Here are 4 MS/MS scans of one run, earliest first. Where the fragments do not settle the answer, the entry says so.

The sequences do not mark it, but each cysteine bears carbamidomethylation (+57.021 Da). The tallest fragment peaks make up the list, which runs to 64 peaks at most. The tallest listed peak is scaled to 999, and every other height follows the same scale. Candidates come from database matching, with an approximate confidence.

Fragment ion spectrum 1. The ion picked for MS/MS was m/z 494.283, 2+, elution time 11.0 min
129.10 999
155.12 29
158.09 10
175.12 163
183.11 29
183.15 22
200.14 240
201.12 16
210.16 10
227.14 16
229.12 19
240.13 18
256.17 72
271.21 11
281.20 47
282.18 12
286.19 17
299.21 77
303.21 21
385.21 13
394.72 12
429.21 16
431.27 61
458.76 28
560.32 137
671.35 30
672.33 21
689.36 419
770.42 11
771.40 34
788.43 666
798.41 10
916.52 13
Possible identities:
1) AKVEEQKR (confidence 0.99)
Cleavages seen: 7 of 7 | Measured neutral mass: 986.551 Da
Fragment assignments: y(1)-NH3 158.09, y(1) 175.12, b(2)-NH3 183.11, b(2) 200.14, VE-CO internal 201.12, VE internal 229.12, a(3) 271.21, b(3)-H2O 281.20, b(3)-NH3 282.18, y(2)-NH3 286.19, b(3) 299.21, y(2) 303.21, y(6) 2+ 394.72, y(3) 431.27, y(7) 2+ 458.76, y(4) 560.32, y(5)-H2O 671.35, y(5)-NH3 672.33, y(5) 689.36, y(6)-H2O 770.42, y(6)-NH3 771.40, y(6) 788.43, y(7) 916.52

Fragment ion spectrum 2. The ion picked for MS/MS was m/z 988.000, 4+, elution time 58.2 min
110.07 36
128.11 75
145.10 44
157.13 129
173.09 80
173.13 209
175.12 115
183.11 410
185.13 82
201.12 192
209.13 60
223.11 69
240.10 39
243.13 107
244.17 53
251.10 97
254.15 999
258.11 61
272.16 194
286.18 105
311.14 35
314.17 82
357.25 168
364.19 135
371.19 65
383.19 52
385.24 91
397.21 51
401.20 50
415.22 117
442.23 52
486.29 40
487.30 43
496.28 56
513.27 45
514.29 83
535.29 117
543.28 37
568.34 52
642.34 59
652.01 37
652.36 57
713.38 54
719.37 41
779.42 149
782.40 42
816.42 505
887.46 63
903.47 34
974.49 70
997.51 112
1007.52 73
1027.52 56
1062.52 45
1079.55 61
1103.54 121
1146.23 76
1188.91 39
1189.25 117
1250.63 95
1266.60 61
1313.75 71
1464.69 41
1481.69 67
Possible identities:
1) VTALEQASEPPRPAEHLEPSHDAGREEAATTALAGLAR (confidence 0.90)
Cleavages seen: 12 of 37 | Measured neutral mass: 3947.971 Da
Fragment assignments: immonium H 110.07, TA-CO internal 145.10, AL-CO internal 157.13, TA internal 173.09, a(2) 173.13, y(1) 175.12, b(2)-H2O 183.11, AL internal 185.13, b(2) 201.12, EQ-H2O internal 240.10, LE internal 243.13, a(3) 244.17, b(3)-H2O 254.15, EQ internal 258.11, b(3) 272.16, TAL internal 286.18, ALE internal 314.17, a(4) 357.25, LEQ internal 371.19, b(4) 385.24, TALE internal 415.22, ALEQ internal 442.23, a(5) 486.29, y(5) 487.30, y(15) 3+ 496.28, b(5) 514.29, b(6) 642.34, b(7) 713.38, y(16) 2+ 779.42, b(8)-H2O 782.40, y(20) 2+ 997.51, y(29) 3+ 1007.52, y(31) 3+ 1079.55, y(34) 3+ 1188.91, y(34) 3+ 13C 1189.25

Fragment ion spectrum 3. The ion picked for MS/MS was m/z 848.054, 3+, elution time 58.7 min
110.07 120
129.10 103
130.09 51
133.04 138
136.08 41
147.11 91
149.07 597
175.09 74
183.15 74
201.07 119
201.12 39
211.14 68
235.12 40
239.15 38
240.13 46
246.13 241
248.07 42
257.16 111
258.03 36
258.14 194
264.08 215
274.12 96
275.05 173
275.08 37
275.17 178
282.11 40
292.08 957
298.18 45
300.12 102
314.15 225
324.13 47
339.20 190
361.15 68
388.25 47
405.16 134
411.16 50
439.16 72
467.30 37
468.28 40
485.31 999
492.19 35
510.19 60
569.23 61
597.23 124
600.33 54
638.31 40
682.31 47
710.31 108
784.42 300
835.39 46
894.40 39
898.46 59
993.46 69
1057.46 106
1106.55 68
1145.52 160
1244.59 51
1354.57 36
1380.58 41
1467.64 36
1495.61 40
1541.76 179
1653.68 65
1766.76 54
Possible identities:
1) MCLSAN[Deamidated]GEHPSLVSCNPSDPLQK (confidence 0.98)
Cleavages seen: 13 of 22 | Measured neutral mass: 2541.140 Da
Fragment assignments: immonium H 110.07, y(1)-H2O 129.10, y(1)-NH3 130.09, immonium C(cam) 133.04, y(1) 147.11, PL-CO internal 183.15, LS internal 201.12, PL internal 211.14, HP internal 235.12, CL-CO internal 246.13, SC internal 248.07, y(2)-H2O 257.16, y(2)-NH3 258.14, a(2) 264.08, CL internal 274.12, CN internal 275.08, y(2) 275.17, PSD-H2O internal 282.11, b(2) 292.08, PSL internal 298.18, PSD internal 300.12, GEH internal 324.13, PLQ internal 339.20, CLS internal 361.15, y(3) 388.25, b(3) 405.16, N[Deamidated]GEH internal 439.16, y(4)-H2O 467.30, y(4)-NH3 468.28, y(4) 485.31, b(4) 492.19, y(5) 600.33, PSDPLQ internal 638.31, y(7) 784.42, y(8) 898.46, y(10) 1145.52, y(11) 1244.59, b(13)-NH3 1380.58, y(14) 1541.76

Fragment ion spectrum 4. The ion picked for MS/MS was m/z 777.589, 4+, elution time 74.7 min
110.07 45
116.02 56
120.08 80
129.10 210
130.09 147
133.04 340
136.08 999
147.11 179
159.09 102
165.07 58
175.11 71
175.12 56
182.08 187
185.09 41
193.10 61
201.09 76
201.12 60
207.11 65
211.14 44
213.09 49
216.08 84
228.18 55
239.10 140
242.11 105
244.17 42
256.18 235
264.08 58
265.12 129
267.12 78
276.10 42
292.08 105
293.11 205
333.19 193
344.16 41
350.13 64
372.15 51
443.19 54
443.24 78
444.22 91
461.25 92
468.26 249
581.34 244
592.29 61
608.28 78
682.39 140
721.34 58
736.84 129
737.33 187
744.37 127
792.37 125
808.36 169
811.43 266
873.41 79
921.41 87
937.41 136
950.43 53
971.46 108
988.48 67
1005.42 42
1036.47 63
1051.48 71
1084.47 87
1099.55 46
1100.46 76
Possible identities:
1) RVPDITECKEEDIMCM[Oxidation]YEAEMQWK (confidence 0.50)
2) RVPDITECKEEDIM[Oxidation]CMYEAEMQWK (confidence 0.40)
3) RVPDITECKEEDIMCMYEAEM[Oxidation]QWK (confidence 0.05)
Same sequence; the site is what is uncertain.
Measured neutral mass: 3106.327 Da
Fragment assignments (best match): b(2)-NH3 2+ 120.08, y(1)-H2O 129.10, y(1)-NH3 130.09, immonium C(cam) 133.04, immonium Y 136.08, y(1) 147.11, immonium W 159.09, PD-CO internal 185.09, EA internal 201.09, PD internal 213.09, a(2) 228.18, b(2) 256.18, MC-CO internal 264.08, YE-CO internal 265.12, MC internal 292.08, YE internal 293.11, y(2) 333.19, y(3)-H2O 443.24, y(3)-NH3 444.22, y(3) 461.25, b(4) 468.26, b(5) 581.34, y(4) 592.29, b(6) 682.39, y(5) 721.34, b(12) 2+ 736.84, b(12) 2+ 13C 737.33, y(6) 792.37, b(7) 811.43, y(7) 921.41, b(8) 971.46, y(8) 1084.47, b(9) 1099.55

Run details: The material is from Homo sapiens. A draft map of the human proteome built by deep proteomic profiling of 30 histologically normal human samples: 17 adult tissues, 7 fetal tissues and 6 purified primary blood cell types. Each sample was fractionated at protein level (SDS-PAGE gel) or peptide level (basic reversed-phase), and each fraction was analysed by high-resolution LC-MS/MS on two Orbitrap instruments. The sample: clinical group: histologically normal; time: adult; material: rectum; extract: basic reversed-phase peptide fractionation; method: basic reversed-phase fractionation, LTQ Orbitrap Elite; fraction: 08. Digestion: trypsin. Note that fragmentation was by HCD.